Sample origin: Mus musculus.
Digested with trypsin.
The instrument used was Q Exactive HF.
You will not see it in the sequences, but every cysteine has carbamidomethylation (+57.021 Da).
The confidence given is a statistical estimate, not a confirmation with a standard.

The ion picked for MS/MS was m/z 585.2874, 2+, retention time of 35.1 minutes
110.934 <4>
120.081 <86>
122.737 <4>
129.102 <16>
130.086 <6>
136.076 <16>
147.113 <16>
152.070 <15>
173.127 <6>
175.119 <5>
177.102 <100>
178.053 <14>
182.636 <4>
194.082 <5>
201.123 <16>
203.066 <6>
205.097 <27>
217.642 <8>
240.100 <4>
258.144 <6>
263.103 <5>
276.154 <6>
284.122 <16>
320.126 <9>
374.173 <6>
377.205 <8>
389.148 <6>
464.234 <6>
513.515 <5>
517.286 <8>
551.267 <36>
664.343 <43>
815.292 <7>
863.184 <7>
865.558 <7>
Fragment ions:
120.08,imm(F)
129.10,y1-H2O+
130.09,y1-NH3+
147.11,y1+
173.13,IS-CO internal
177.10,a2+
201.12,IS internal
203.07,DS internal
205.10,b2+
258.14,y2-H2O+
263.10,FD internal
276.15,y2+
320.13,b3+
377.21,y3+
389.15,b4-H2O+
464.23,y4+
551.27,y5+
664.34,y6+
Top hit: GFDSVISSTEK
Probability correct: 99%
Mods: none
Chemical formula: C50H80N12O20
Theoretical neutral mass: 1168.5612 Da
Explained intensity: 75%
Backbone bonds with an ion: 8 of 10
Protein match: SH3 domain-containing kinase-binding protein 1 (Sh3kbp1, Q8R550)
Organism: Mus musculus
Measured neutral mass: 1168.560 Da
Specificity: one end was not made by the enzyme
Order not shown by the fragments: G1-F2, S4-V5